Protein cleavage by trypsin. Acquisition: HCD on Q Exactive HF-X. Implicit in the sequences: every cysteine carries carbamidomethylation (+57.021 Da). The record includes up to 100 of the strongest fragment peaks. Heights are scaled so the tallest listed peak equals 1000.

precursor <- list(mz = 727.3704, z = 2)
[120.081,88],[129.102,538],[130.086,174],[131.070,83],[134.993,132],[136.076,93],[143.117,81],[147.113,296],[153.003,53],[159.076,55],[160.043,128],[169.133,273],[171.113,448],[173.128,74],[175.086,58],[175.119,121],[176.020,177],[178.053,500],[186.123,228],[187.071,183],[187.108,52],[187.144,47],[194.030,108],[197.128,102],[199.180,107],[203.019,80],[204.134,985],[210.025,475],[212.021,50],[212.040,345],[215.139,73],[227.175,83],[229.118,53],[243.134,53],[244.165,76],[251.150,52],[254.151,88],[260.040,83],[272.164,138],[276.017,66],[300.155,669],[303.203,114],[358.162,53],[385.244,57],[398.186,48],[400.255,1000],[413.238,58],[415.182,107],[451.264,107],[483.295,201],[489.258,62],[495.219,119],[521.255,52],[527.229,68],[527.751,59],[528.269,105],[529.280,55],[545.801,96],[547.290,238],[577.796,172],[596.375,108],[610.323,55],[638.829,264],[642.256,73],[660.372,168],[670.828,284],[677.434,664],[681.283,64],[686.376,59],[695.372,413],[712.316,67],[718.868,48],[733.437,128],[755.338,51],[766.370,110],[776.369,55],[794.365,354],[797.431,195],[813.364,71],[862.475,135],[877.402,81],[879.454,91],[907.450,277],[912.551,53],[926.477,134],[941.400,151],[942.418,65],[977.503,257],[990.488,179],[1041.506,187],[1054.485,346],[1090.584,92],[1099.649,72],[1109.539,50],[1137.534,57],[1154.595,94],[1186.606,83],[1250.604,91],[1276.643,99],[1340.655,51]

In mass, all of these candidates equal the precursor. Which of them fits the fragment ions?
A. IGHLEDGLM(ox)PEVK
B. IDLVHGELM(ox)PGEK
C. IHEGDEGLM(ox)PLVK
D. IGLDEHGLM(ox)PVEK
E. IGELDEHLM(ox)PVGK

Candidate E.

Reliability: 0.99
Peaks accounted for: 400.255 y4; 204.134 y2; 300.155 b3; 129.102 y1-H2O; 171.113 b2; 695.372 precursor-CH4SO^2; 794.365 b7; 1054.485 b9; 147.113 y1; 670.828 y12^2; 907.450 b8; 169.133 int(PV-CO); 638.829 y12-CH4SO^2; 977.503 y9-CH4SO; 547.290 y5; 186.123 y2-H2O; 483.295 y5-CH4SO; 797.431 y7; 1041.506 y9; 187.071 int(GE); 990.488 b9-CH4SO; 130.086 y1-NH3; 577.796 y10^2; 660.372 y6; 862.475 y8-CH4SO; 926.477 y8; 733.437 y7-CH4SO; 495.219 int(LDEH); 303.203 y3; 766.370 a7; 596.375 y6-CH4SO; 415.182 int(GELD); 528.269 b5; 197.128 int(PV); 545.801 y10-CH4SO^2; 1154.595 y10; 1090.584 y10-CH4SO; 1250.604 b11; 879.454 a8; 254.151 int(PVG); 1186.606 b11-CH4SO; 143.117 a2; 215.139 int(EL-CO); 527.229 int(EHLM(ox)); 489.258 y9-CH4SO^2; 527.751 b9^2; 413.238 b4; 385.244 a4; 159.076 int(GE-CO); 229.118 int(LD); 358.162 int(ELD); 243.134 int(EL); 251.150 int(HL); 187.108 y2-NH3; 521.255 y9^2; 1340.655 y12; 398.186 int(HLM(ox))